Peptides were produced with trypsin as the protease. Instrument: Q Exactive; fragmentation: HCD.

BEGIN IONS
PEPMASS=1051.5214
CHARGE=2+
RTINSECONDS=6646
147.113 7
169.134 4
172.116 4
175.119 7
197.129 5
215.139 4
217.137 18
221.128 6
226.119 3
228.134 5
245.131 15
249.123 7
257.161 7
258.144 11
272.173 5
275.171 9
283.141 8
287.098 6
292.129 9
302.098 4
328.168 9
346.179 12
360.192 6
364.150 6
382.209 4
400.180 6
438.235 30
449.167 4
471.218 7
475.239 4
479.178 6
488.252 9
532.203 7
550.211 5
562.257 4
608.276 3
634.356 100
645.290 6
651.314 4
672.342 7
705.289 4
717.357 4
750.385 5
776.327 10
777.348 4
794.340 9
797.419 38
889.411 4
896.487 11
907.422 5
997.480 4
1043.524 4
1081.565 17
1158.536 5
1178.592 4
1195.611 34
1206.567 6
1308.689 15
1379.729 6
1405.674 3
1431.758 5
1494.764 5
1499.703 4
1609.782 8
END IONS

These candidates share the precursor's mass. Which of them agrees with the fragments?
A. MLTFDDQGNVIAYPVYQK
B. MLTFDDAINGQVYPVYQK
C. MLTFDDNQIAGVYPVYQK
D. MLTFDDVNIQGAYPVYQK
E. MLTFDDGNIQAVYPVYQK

MLTFDDAINGQVYPVYQK, candidate B. Compare the matched b and y ions: 11 for A, 17 for B, 13 for C, 11 for D and 13 for E.

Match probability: 99%
Fragment matches: {"y1": 147.11, "int(PV-CO)": 169.13, "int(PV)": 197.13, "int(LT)": 215.14, "a2": 217.14, "int(TF-CO)": 221.13, "int(IN)": 228.13, "b2": 245.13, "int(TF)": 249.12, "y2-H2O": 257.16, "y2-NH3": 258.14, "y2": 275.17, "int(YQ)": 292.13, "int(DDA)": 302.10, "b3-H2O": 328.17, "b3": 346.18, "int(VYP)": 360.19, "int(TFD)": 364.15, "y3": 438.24, "int(FDDA)": 449.17, "b4-H2O": 475.24, "int(TFDD)": 479.18, "int(QVYP)": 488.25, "b5": 608.28, "y5": 634.36, "b6-H2O": 705.29, "b7-H2O": 776.33, "b7": 794.34, "y6": 797.42, "b8-H2O": 889.41, "y7": 896.49, "b8": 907.42, "y9": 1081.57, "y10-NH3": 1178.59, "y10": 1195.61, "y11": 1308.69, "y12": 1379.73, "y13": 1494.76, "y14": 1609.78}